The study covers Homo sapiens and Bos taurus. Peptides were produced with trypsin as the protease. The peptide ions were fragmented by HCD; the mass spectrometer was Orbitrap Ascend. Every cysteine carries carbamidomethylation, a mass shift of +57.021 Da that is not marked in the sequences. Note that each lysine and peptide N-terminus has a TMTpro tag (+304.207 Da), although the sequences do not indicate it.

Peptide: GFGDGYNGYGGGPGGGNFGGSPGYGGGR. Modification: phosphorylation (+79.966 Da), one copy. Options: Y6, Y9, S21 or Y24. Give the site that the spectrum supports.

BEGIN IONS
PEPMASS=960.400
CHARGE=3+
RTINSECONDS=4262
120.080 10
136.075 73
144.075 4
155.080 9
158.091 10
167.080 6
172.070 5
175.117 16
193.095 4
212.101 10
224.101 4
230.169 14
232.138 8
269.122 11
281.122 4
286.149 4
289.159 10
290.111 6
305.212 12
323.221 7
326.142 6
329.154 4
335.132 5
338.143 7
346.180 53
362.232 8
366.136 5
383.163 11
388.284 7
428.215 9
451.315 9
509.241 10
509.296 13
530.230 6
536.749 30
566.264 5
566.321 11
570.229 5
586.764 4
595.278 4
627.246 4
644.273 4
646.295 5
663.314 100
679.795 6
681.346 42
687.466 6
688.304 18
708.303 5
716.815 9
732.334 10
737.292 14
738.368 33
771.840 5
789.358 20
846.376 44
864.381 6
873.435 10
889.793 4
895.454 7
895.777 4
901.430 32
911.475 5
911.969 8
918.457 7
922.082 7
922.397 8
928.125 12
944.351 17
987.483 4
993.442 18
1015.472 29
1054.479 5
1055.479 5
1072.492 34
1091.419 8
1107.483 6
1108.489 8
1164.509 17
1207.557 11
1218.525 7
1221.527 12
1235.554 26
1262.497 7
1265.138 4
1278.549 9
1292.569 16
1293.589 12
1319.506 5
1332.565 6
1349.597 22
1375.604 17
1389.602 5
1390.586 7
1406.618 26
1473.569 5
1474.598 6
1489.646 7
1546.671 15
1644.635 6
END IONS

On the basis of y5 at 509.241, y6 at 566.264 and y7 at 663.314, the site that fits is S21, not Y24. The modification must be on S21, not on Y9, to fit b9 at 1235.554, b11 at 1349.597 and b12 at 1406.618. Placement on S21 fits b6 at 901.430, b7 at 1015.472 and b8 at 1072.492; placement on Y6 does not. The modification resides on S21; written in full, GFGDGYNGYGGGPGGGNFGGS(+79.97)PGYGGGR.

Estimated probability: 0.99
Identified fragments:
y7 663.314
imm Y 136.075
y4 346.180
y10-H3PO4 846.376
b4 681.346
b8 1072.492
b5 738.368
b6 901.430
b7 1015.472
b9 1235.554
b12 1406.618
b11 1349.597
y9-H3PO4 789.358
y16-H3PO4^2 688.304
y11-H3PO4 993.442
y10 944.351
y16-H3PO4 1375.604
y13-H3PO4 1164.509
b10 1292.569
y1 175.117
y19-H3PO4 1546.671
y16^2 737.292
b2 509.296
whole tag 305.212
y14-H3PO4 1221.527
a9 1207.557
PGGGN internal 383.163
GGGP internal 269.122
b3 566.321
y8-H3PO4 732.334
y3 289.159
y5 509.241
GGP internal 212.101
y1-NH3 158.091
a6 873.435
imm F 120.080
GP internal 155.080
y15-H3PO4 1278.549
y17-H3PO4^2 716.815
y12-H3PO4 isotope 1108.489
y11 1091.419
b1 362.232
y2 232.138
b9-NH3 1218.525
y18-H3PO4 1489.646
y19 1644.635
b11-NH3 1332.565
y12-H3PO4 1107.483
PGGGNF internal 530.230
b8-H2O isotope 1055.479
b12-NH3 1389.602
y14 1319.506
y6 566.264
NG internal 172.070
y16 1473.569
b8-H2O 1054.479
GYN internal 335.132
y4-NH3 329.154
NG-CO internal 144.075